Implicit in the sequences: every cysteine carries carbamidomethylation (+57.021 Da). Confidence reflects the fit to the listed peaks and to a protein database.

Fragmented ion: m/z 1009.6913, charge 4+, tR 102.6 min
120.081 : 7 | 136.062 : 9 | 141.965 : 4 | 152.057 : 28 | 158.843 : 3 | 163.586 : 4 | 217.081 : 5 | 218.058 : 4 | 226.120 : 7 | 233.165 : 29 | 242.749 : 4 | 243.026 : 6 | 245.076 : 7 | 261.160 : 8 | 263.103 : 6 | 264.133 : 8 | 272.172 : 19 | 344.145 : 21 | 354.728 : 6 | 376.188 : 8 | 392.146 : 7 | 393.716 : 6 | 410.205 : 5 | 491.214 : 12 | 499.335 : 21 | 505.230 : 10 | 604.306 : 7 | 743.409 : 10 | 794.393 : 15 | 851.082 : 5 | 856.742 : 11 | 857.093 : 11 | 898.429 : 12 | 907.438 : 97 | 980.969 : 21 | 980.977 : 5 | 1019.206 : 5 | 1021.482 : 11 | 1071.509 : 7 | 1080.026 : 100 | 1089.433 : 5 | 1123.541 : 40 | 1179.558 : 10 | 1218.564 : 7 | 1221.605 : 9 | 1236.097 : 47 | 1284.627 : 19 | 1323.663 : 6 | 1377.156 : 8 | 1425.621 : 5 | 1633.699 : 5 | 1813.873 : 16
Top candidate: IFDEVMGCFSDS[+79.9663]PPQSPTFPEAGHTSLYDEDKVPR, probability 75%; else IFDEVMGCFS[+79.9663]DSPPQSPTFPEAGHTSLYDEDKVPR, probability 20%
These differ only in where the modification sits.
Measured neutral mass: 4034.736 Da
Fragment annotation for the first candidate:
120.081 : 7 <immonium F> | 136.062 : 9 <?> | 141.965 : 4 <?> | 152.057 : 28 <?> | 158.843 : 3 <?> | 163.586 : 4 <?> | 217.081 : 5 <internal DE-CO> | 218.058 : 4 <internal GC> | 226.120 : 7 <internal PQ> | 233.165 : 29 <a2> | 242.749 : 4 <?> | 243.026 : 6 <?> | 245.076 : 7 <internal DE> | 261.160 : 8 <b2> | 263.103 : 6 <internal FD> | 264.133 : 8 <?> | 272.172 : 19 <y2> | 344.145 : 21 <internal DEV> | 354.728 : 6 <?> | 376.188 : 8 <b3> | 392.146 : 7 <internal FDE> | 393.716 : 6 <?> | 410.205 : 5 <internal PPQS> | 491.214 : 12 <internal FDEV> | 499.335 : 21 <y4> | 505.230 : 10 <b4> | 604.306 : 7 <?> | 743.409 : 10 <y6> | 794.393 : 15 <y14++> | 851.082 : 5 <?> | 856.742 : 11 <y23+++> | 857.093 : 11 <?> | 898.429 : 12 <y16-H2O++> | 907.438 : 97 <y16++> | 980.969 : 21 <?> | 980.977 : 5 <y17++> | 1019.206 : 5 <?> | 1021.482 : 11 <?> | 1071.509 : 7 <y19-NH3++> | 1080.026 : 100 <y19++> | 1089.433 : 5 <?> | 1123.541 : 40 <y20++> | 1179.558 : 10 <?> | 1218.564 : 7 <?> | 1221.605 : 9 <y10> | 1236.097 : 47 <y22++> | 1284.627 : 19 <y23++> | 1323.663 : 6 <?> | 1377.156 : 8 <?> | 1425.621 : 5 <y25++> | 1633.699 : 5 <?> | 1813.873 : 16 <y16>

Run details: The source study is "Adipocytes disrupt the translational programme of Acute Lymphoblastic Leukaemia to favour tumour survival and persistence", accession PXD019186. Organism of origin: Homo sapiens. The sample: strain: Nalm-6; material: leukaemia cells isolated from co-culture; health: acute lymphoblastic leukaemia; medium: RPMI 1640 with 10% FBS; extract: phosphopeptides (TiO2 enrichment). The sample was digested using trypsin. The instrument in this experiment was Q Exactive.